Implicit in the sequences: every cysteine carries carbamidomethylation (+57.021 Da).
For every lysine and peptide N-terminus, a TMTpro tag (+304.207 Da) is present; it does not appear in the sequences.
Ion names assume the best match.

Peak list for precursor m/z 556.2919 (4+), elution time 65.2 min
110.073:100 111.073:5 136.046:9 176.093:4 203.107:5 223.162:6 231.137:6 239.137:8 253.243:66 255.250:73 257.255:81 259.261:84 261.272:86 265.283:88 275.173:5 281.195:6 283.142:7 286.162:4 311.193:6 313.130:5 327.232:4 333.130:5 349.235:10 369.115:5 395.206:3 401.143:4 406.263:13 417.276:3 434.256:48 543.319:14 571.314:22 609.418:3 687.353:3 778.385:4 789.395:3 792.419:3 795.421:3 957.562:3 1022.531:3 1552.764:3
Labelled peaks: 110.073: imm. H; 286.162: b2++; 406.263: a1; 434.256: b1; 543.319: a2; 571.314: b2; 1552.764: y10
Peptide call: EHVMNEIDNNKDR [90%]
PTMs: only the fixed ones
Molecular formula: C80[13C]14H154N24[15N]4O31S
Precursor error: -1.0 ppm
Explained intensity: 25%
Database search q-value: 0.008
Measured neutral mass: 2221.138 Da
Order not fixed by the main ion series: M4-R13

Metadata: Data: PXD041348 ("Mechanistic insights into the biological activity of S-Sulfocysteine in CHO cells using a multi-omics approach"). The material is from Cricetulus griseus. Sample details: run type: fraction series; strain: CHO-K1 GS; material: cells; extract: tryptic peptides, high pH reversed-phase fraction; fraction: fraction 2. The peptides result from digestion with trypsin. Spectra from timsTOF Pro.